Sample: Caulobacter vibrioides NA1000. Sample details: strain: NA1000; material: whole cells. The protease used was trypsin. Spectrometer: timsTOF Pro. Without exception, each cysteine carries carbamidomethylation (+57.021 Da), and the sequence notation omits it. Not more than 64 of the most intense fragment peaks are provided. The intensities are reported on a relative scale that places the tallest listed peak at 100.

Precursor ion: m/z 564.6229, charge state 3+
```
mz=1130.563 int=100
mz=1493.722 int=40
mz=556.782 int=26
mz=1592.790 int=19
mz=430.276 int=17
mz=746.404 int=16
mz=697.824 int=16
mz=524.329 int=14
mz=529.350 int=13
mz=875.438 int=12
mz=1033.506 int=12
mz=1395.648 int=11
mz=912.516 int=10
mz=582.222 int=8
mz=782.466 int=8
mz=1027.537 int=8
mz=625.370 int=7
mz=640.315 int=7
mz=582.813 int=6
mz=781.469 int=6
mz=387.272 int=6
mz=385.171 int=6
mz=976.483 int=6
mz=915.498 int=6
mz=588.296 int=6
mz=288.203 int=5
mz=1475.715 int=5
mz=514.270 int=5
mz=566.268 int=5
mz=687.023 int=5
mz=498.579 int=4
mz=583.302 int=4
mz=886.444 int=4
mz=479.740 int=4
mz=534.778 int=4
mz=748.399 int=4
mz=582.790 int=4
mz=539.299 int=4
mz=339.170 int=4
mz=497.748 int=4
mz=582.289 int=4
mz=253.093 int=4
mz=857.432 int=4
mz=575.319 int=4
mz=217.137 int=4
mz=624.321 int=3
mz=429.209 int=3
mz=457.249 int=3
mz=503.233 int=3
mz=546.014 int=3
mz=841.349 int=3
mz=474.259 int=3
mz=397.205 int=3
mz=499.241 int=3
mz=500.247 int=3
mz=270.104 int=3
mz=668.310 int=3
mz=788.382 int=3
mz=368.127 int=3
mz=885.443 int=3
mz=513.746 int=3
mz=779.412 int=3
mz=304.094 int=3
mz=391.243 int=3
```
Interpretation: VVVDDHDMGVTHVIR, 0.99
PTMs: none
Molecular formula: C72H118N22O23S
Monoisotopic mass: 1690.8461 Da
Precursor error: +0.5 ppm
Intensity explained: 31%
Backbone bonds with an ion: 12 of 14
Species: Caulobacter vibrioides
Precursor neutral mass: 1690.847 Da
Peaks accounted for: 288.203 is y2; 304.094 is internal-DMG; 387.272 is y3; 391.243 is y7 2+; 498.579 is y13 3+; 514.270 is y9 2+; 524.329 is y4; 582.790 is y10 2+; 625.370 is y5; 640.315 is y11 2+; 697.824 is y12 2+; 781.469 is y7; 788.382 is y14-NH3 2+; 912.516 is y8; 1027.537 is y9; 1475.715 is y13-H2O; 1493.722 is y13; 1592.790 is y14